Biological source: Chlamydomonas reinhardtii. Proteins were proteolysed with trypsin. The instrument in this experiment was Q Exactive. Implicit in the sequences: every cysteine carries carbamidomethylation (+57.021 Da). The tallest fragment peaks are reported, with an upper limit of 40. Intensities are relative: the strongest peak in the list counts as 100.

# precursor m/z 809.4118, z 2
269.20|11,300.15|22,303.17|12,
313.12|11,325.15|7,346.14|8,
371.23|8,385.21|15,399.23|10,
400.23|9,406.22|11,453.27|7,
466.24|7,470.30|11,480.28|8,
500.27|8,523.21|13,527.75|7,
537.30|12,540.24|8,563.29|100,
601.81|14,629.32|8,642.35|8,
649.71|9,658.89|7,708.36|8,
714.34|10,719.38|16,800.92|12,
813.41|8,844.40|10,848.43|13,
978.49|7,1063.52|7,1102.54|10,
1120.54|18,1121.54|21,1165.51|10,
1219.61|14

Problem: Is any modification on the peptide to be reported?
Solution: No reportable modification.

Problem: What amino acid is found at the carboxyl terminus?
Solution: Arginine, written R.

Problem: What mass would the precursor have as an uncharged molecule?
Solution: It is 1616.809 Da, since (m/z − 1.00728) × 2 gives that value.

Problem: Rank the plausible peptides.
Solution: EIGVVGSQEGVPYQR [near certain, 99%]

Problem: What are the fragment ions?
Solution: 300.15 b3 | 303.17 y2 | 371.23 a4 | 399.23 b4 | 466.24 y3 | 480.28 b5-H2O | 537.30 b6-H2O | 563.29 y4 | 642.35 b7 | 719.38 y6 | 800.92 precursor-NH3++ | 848.43 y7 | 1063.52 y9 | 1102.54 y10-H2O | 1120.54 y10 | 1121.54 y10 13C | 1219.61 y11

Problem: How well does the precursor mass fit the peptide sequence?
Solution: With a calculated m/z of 809.4152, the error comes to -4.2 ppm.